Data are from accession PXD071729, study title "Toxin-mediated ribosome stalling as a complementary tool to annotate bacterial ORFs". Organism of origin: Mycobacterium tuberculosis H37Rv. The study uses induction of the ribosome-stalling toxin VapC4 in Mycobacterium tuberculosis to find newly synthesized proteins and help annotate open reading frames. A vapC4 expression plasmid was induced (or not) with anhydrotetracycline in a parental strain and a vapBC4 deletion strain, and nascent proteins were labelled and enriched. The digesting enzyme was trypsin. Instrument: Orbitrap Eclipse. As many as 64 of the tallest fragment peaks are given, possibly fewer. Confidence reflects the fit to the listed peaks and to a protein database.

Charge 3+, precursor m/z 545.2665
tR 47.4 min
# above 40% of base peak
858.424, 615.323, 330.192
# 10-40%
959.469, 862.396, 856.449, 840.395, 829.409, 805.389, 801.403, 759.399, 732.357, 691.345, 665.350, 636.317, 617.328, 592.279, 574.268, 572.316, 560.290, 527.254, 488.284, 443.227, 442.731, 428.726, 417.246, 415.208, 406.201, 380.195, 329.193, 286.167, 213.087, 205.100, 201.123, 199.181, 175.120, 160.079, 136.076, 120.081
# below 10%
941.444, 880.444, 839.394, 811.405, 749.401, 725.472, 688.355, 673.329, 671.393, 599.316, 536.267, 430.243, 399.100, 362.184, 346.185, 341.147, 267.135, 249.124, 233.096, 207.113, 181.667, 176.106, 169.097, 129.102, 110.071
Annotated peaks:
immonium H	110.071
y1-H2O	129.102
y2-NH3	201.123
b3-H2O	362.184
b3	380.195
y8-H2O 2+	406.201
y8 2+	415.208
y4	417.246
y5	488.284
b5-H2O	574.268
b5	592.279
y6-H2O	599.316
y6	617.328
b6-H2O	673.329
b6	691.345
y7	732.357
b7	805.389
y8-H2O	811.405
y8	829.409
Best hit: ELHPDVNPDEAAQAK [confident, 99%]
Mods: none; Elemental formula: C69H108N20O26; Explained intensity: 28%; Backbone bonds with an ion: 8 of 14; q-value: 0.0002; Protein match: Chaperone protein DnaJ 2 (dnaJ2, P9WNV7); Neutral mass: 1632.778 Da; Residues the ladder does not order: E1-H3, P4-D5, A12-K15
Looks chimeric with: MTGWGQTGPR/2 at m/z 545.76, with y1 175.120, b2 233.096, y3 329.193, y4 430.243, y6 615.323, y7 801.403, y8 858.424, y9 959.469